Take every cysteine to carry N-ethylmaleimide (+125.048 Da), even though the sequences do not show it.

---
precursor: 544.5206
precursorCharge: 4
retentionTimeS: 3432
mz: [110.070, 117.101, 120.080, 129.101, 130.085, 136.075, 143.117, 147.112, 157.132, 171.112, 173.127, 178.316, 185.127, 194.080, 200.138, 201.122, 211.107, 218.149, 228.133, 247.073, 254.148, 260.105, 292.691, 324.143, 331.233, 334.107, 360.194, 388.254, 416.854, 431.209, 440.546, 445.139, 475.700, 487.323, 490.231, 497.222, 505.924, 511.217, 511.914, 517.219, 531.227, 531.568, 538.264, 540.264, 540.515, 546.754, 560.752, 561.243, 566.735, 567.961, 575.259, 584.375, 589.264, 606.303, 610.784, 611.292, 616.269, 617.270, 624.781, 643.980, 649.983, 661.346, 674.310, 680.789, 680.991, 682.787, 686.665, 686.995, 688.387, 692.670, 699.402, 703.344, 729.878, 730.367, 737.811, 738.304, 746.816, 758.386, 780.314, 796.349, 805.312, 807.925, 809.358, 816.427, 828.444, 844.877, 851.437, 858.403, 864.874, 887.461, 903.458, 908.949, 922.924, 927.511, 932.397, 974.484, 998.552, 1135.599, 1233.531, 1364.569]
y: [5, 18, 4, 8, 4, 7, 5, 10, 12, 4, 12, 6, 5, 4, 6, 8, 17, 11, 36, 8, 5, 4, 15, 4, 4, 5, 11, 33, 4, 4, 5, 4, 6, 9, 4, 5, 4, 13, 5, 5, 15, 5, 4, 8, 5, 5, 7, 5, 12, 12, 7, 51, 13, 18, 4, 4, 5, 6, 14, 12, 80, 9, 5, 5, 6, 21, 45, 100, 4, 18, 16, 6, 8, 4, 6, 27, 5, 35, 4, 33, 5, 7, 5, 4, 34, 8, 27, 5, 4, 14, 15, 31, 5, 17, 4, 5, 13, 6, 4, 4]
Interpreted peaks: 110.07 imm H | 129.10 y1-H2O | 130.09 y1-NH3 | 143.12 internal AV-CO | 147.11 y1 | 157.13 internal LA-CO | 171.11 internal AV | 185.13 internal LA | 200.14 a2 | 201.12 y2-NH3 | 211.11 b2-NH3 | 218.15 y2 | 228.13 b2 | 247.07 internal MD | 254.15 internal PVG | 260.11 internal QM | 292.69 y6++ | 324.14 internal HW | 331.23 y3 | 334.11 internal MDS | 388.25 y4 | 416.85 b11+++ | 487.32 y5 | 505.92 y14+++ | 540.26 precursor-NH3++++ | 540.52 precursor-NH3++++ isotope | 567.96 y16+++ | 584.38 y6 | 589.26 b10++ | 606.30 y17+++ | 616.27 b11-NH3++ | 624.78 b11++ | 649.98 y18+++ | 661.35 y12++ | 674.31 b12++ | 692.67 y19+++ | 699.40 y7 | 729.88 y13++ | 758.39 y14++ | 796.35 b14++ | 807.93 y15++ | 828.44 y8 | 844.88 b15++ | 851.44 y16++ | 908.95 y17++ | 922.92 b17++ | 927.51 y9 | 998.55 y10 | 1135.60 y11
Assignment: VQMDSVGHWHAVEDPVGLAK
Confidence: 0.99
Calculated monoisotopic mass: 2174.0579 Da; Mass error: -2.1 ppm; Matched intensity: 58%; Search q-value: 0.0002; Protein: Putative hydrolase (FGENESH: predicted gene_1.239, A0A0K3C6A4); Residues: 255-274; Protein's organism: Rhodotorula toruloides; Order not fixed by the main ion series: none

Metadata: Organisms in this study: Yarrowia lipolytica and Rhodotorula toruloides. The sample: strain: IFO0880; material: cells; method: label-free data-dependent acquisition, Orbitrap Fusion Lumos. Digestion was done with trypsin. Fragmentation method: HCD.